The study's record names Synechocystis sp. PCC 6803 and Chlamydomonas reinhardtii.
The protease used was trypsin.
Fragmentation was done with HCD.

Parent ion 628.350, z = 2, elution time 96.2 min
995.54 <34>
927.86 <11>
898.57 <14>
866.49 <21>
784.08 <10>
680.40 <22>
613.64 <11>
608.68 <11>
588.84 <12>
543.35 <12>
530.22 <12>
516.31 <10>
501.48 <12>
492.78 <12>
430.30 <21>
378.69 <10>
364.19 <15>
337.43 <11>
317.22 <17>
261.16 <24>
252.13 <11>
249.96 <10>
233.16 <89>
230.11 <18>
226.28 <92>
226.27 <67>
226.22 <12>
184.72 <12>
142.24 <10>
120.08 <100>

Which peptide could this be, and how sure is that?
FLESVSYLLGK (confidence 0.99)

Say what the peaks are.
120.08 immonium F; 233.16 a2+; 261.16 b2+; 317.22 y3+; 364.19 internal SYL; 430.30 y4+; 680.40 y6+; 866.49 y8+; 995.54 y9+